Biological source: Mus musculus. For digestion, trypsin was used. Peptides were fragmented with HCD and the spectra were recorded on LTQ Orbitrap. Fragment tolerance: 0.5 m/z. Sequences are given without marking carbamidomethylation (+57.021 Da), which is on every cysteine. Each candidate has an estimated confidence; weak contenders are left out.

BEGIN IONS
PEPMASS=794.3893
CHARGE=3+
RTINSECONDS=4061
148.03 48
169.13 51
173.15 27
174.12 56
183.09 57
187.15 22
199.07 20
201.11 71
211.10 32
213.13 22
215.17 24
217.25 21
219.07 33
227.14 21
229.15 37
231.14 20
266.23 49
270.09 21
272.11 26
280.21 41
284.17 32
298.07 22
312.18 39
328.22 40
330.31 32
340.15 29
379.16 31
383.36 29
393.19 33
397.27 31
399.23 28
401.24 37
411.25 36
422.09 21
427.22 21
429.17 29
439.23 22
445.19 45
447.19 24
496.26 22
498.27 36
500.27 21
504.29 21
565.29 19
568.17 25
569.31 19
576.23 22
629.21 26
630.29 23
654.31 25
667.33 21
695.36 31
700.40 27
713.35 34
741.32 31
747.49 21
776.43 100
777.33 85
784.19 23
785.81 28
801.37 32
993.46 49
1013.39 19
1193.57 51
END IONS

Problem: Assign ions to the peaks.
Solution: y1 +E 148.03; y2 +A 219.07; y4 +PE 445.19; y5 +M 576.23; y6 +H 713.35; y7 +A 784.19; b2 +LS 201.11; b4 +EV 429.17; b4++ 215.17; b5 +A 500.27; b6 +E 629.21; b7 +A 700.40; y4-H2O 427.22; b2-H2O 183.09; b3-H2O 312.18; b4-H2O 411.25; a2 173.15

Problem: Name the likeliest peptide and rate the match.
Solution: LSEVAEAIQTVEVEVAHMPEAE
How sure: confident, 99%
Other candidates: none

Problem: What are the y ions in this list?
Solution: y1, y2, y4, y5, y6 and y7.

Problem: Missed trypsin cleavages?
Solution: No.

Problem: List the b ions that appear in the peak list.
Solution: b2, b4, b5, b6 and b7.